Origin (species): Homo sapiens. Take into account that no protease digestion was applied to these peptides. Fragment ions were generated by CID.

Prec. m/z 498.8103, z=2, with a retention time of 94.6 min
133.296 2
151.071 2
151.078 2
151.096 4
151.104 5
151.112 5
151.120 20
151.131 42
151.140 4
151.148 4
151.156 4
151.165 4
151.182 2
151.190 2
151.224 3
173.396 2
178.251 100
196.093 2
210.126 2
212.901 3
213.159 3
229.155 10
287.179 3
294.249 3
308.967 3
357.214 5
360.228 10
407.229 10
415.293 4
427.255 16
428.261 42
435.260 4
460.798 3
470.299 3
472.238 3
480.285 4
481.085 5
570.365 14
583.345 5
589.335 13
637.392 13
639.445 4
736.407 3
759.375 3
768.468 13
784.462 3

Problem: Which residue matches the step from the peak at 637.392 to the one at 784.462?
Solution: The residue matching the gap of 147.070 is phenylalanine (F), residue mass 147.068.

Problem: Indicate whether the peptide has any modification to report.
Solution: No reportable modification.

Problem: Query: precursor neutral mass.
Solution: Using (m/z − 1.00728) × 2, the mass is 995.606 Da.

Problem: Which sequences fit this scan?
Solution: VLFPLPTPL (confidence 0.98)

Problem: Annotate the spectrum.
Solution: b2 (213.159), y2 (229.155), b3 (360.228), y4 (427.255), b5 (570.365), y6 (637.392), b7 (768.468), y7 (784.462)

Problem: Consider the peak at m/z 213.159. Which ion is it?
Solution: What appears at m/z 213.159 is b2, namely the first 2 residues (VL), charge 1+.

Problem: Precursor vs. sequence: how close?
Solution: Error +0.5 ppm vs. calculated m/z 498.8101.

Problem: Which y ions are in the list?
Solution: y2, y4, y6 and y7.